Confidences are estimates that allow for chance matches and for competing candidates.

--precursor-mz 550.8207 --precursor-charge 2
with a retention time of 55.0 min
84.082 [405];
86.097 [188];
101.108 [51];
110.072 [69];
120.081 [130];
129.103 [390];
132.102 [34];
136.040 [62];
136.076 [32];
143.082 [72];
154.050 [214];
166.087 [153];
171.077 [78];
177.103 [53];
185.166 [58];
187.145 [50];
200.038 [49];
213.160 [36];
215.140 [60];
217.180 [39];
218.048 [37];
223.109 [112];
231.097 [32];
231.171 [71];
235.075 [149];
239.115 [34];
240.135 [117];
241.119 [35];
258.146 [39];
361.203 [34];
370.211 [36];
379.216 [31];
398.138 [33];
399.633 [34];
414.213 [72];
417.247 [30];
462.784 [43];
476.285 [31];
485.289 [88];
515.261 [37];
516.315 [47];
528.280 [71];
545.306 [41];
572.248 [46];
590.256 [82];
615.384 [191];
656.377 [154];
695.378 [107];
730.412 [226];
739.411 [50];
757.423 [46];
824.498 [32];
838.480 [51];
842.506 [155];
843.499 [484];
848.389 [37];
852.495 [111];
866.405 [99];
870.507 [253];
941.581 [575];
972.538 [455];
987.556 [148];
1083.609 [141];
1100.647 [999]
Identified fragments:
84.082  Imm-K-NH3
86.097  Imm-L/I
101.108  a1
132.102  y1
240.135  b2-H2O
241.119  b2-NH3
258.146  b2
417.247  y3
516.315  y4
615.384  y5
730.412  y6
843.499  y7
972.538  y8
Ranked matches:
1) KELDVVREI, very high
Molecular formula: C48H85N13O16
Precursor error: +2.8 ppm
Share of listed intensity explained: 29%
Bonds covered: 7 of 8
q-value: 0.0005
Source protein: Formin-like protein 2 (FMNL2, Q96PY5)
Protein's organism: Homo sapiens

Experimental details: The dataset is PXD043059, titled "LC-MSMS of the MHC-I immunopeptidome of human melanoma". Sample from Homo sapiens. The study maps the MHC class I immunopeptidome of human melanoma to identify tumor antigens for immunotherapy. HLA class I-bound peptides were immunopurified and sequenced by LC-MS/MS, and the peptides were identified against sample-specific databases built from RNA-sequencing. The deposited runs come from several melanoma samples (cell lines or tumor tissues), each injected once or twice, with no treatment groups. Keep in mind that nobody digested this sample with a protease before measuring it. Mass spectrometer: orbitrap.